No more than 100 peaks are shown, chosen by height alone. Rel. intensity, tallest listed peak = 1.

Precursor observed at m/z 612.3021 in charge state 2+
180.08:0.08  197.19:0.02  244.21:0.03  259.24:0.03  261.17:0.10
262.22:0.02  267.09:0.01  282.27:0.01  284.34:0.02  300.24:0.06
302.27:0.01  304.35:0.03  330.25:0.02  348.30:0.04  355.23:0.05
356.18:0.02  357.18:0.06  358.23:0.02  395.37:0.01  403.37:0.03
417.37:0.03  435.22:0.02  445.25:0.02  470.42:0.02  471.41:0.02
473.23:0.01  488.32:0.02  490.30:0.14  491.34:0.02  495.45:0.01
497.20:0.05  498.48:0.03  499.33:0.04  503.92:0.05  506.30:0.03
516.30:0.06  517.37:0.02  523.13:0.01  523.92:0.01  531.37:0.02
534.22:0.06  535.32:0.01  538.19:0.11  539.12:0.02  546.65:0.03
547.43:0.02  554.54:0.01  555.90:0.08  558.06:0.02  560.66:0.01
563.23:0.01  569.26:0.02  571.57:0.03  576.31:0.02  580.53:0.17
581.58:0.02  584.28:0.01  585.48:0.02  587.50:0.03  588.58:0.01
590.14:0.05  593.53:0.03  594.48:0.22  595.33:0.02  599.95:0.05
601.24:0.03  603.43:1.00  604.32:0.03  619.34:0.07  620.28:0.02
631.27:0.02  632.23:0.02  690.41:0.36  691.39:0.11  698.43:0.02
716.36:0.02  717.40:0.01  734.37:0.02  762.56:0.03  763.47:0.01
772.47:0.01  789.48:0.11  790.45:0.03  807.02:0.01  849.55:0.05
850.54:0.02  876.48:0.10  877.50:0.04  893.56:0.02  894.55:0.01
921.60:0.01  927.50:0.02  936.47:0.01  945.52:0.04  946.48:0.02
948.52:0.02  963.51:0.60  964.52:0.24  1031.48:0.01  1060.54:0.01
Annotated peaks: [(304.35, "y2"), (403.37, "y3"), (490.30, "y4"), (619.34, "y5"), (690.41, "y6"), (789.48, "y7"), (876.48, "y8"), (963.51, "y9"), (555.90, "y10++"), (261.17, "b2"), (348.30, "b3"), (534.22, "b5"), (601.24, "y5-H2O"), (945.52, "y9-H2O"), (330.25, "b3-H2O"), (516.30, "b5-H2O"), (716.36, "b7-H2O"), (506.30, "a5"), (603.43, "precursor-H2O++"), (491.34, "y4 isotope"), (517.37, "b5-H2O isotope"), (535.32, "b5 isotope"), (620.28, "y5 isotope"), (691.39, "y6 isotope"), (790.45, "y7 isotope"), (877.50, "y8 isotope"), (964.52, "y9 isotope")]
Possible sequences: {"LM[Oxidation]SSVAESVER": 0.99}
Chemical formula: C49H86N14O20S; Bond coverage: 9 of 10; Order taken from the database: E10-R11

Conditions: Species listed for the study: Bathymodiolus thermophilus and Bathymodiolus azoricus. Experimental condition: material: gill tissue. The protease used was trypsin. Fragments were measured at unit resolution, so match them within 0.5 m/z.